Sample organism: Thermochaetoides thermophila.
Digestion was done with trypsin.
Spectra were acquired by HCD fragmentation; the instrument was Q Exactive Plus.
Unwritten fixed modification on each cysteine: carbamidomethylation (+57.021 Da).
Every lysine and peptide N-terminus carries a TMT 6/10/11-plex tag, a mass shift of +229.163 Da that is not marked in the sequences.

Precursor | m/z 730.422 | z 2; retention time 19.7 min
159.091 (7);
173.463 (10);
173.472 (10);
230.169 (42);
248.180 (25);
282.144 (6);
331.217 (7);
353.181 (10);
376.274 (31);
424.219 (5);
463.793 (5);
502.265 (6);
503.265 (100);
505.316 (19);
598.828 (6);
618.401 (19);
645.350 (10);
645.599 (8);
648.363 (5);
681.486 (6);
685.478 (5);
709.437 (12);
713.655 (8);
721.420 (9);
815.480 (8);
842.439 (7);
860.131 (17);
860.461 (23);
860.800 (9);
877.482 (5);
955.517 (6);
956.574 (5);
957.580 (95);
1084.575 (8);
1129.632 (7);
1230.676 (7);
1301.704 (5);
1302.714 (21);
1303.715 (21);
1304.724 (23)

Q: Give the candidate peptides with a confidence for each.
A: TGDPELLEK
How sure: very strong, 99%
Lower-ranked matches: none found

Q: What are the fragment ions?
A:
mz,ion
230.169,whole tag
331.217,b1
376.274,y1
503.265,b3
505.316,y2
618.401,y3
721.420,precursor-H2O++
842.439,b6
957.580,y6
1084.575,b8
1129.632,y8